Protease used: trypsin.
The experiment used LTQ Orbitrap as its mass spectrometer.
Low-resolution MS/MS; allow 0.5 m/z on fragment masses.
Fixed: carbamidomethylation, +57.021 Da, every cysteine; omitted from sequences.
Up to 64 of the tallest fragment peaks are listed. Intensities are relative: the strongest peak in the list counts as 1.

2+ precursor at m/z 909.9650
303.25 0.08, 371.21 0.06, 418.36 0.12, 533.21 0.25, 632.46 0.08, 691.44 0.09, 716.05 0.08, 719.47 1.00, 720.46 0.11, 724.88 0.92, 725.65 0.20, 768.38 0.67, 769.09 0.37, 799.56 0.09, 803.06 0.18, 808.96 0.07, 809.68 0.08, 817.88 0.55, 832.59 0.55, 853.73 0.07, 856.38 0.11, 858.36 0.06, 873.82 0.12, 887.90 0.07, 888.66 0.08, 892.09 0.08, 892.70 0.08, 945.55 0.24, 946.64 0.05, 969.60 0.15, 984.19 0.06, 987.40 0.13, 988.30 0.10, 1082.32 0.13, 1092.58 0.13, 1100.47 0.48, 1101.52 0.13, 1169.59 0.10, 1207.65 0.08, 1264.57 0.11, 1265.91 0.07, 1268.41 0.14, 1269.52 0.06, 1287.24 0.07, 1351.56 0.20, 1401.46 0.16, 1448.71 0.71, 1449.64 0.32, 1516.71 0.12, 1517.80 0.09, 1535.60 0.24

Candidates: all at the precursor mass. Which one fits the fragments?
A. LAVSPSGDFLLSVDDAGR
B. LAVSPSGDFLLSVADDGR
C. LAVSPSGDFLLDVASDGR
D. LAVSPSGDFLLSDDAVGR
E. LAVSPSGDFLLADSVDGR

Chosen: A (LAVSPSGDFLLSVDDAGR). Per candidate, the matched b and y ions number 22 for A, 18 for B, 17 for C, 17 for D and 18 for E.

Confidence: 99%
Interpreted peaks:
| m/z | ion |
|---|---|
| 719.47 | y(7) |
| 724.88 | y(14) 2+ |
| 1448.71 | y(14) |
| 768.38 | y(15) 2+ |
| 832.59 | y(8) |
| 817.88 | y(16) 2+ |
| 1100.47 | b(11) |
| 1449.64 | y(14) 13C |
| 533.21 | y(5) |
| 945.55 | y(9) |
| 1535.60 | y(15) |
| 1351.56 | y(13) |
| 1401.46 | b(14) |
| 969.60 | b(10)-H2O |
| 1092.58 | y(10) |
| 1101.52 | b(11) 13C |
| 987.40 | b(10) |
| 418.36 | y(4) |
| 1516.71 | b(15) |
| 856.38 | b(9)-H2O |
| 1264.57 | y(12) |
| 720.46 | y(7) 13C |
| 1169.59 | b(12)-H2O |
| 988.30 | b(10) 13C |
| 1517.80 | b(15) 13C |
| 716.05 | y(14)-H2O 2+ |
| 1207.65 | y(11) |
| 632.46 | y(6) |
| 303.25 | y(3) |
| 853.73 | y(17) 2+ |
| 808.96 | y(16)-H2O 2+ |
| 371.21 | b(4) |
| 946.64 | y(9) 13C |